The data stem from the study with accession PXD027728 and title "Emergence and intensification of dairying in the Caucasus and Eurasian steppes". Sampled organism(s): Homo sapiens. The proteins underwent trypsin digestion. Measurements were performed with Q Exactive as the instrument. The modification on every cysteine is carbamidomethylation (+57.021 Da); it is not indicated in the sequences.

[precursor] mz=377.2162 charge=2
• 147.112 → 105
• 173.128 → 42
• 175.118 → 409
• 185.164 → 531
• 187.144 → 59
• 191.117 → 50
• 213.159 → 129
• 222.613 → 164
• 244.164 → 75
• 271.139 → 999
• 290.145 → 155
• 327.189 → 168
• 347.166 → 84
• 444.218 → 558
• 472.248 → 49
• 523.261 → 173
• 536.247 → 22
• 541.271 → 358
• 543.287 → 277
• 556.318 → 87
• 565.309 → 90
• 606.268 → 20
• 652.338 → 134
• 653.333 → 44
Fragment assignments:
175.12,y1
290.15,y2
347.17,y3
444.22,y4
222.61,y4(2+)
541.27,y5
271.14,y5(2+)
213.16,b2
185.16,a2
Proposed peptide: VLPPGN(deam)R
ID confidence: very strong
Calculated monoisotopic mass: 752.4181 Da
Mass error: -0.3 ppm
Share of listed intensity explained: 71%
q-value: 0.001
Source protein: Secreted phosphoprotein 24 (SPP2, Q13103)
Position in protein: 189-195
Taxon: Homo sapiens
Neutral mass: 752.418 Da